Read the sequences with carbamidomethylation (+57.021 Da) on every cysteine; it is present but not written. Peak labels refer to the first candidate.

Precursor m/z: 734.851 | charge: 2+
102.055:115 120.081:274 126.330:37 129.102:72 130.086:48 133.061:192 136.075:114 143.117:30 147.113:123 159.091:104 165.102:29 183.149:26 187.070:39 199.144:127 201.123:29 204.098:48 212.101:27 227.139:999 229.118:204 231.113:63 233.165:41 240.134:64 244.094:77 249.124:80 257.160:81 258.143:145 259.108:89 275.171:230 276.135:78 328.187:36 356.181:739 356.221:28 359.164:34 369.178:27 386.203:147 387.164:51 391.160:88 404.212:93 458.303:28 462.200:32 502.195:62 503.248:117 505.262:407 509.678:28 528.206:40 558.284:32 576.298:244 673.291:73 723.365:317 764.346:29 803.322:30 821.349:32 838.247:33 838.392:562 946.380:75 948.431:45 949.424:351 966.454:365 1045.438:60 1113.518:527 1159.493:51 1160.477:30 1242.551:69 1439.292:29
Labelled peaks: [(147.113, "y1"), (275.171, "y2"), (404.212, "y3"), (505.262, "y4"), (576.298, "y5"), (723.365, "y6"), (838.392, "y7"), (966.454, "y8"), (1113.518, "y9"), (1242.551, "y10"), (227.139, "b2"), (356.181, "b3"), (503.248, "b4"), (129.102, "y1-H2O"), (130.086, "y1-NH3"), (257.160, "y2-H2O"), (258.143, "y2-NH3"), (386.203, "y3-H2O"), (558.284, "y5-H2O"), (949.424, "y8-NH3"), (199.144, "a2"), (328.187, "a3"), (201.123, "internal VE-CO"), (229.118, "internal VE"), (244.094, "internal QD"), (276.135, "internal FQ"), (391.160, "internal FQD"), (462.200, "internal QDFA"), (102.055, "Imm-E"), (120.081, "Imm-F")]
Leading candidate: [Formyl]-VVEFQDFATEQK
Estimated confidence: 0.90
Elemental formula: C66H97N15O23; Calculated mass: 1467.6882 Da; Matched intensity: 79%; Backbone bonds with an ion: 10 of 11; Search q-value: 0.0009; Source protein: Large ribosomal subunit protein uL3 (rplC, A5FMY1); Residues: 79-90; Taxon: Flavobacterium johnsoniae; Measured neutral mass: 1467.687 Da; Order not fixed by the main ion series: V1-V2

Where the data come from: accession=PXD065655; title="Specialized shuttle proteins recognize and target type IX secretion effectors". In terms of species, the sample is from Flavobacterium johnsoniae. The sample: strain: CJ1827 (streptomycin-resistant derivative of ATCC 17061); material: cell lysate; medium: Casitone Yeast Extract (CYE); extract: anti-GFP co-immunoprecipitation after DSSO cross-linking. Enzymatic digestion was performed using trypsin. Acquisition instrument: Q Exactive Plus. Charge deconvolution was applied to those fragments whose charge was readable.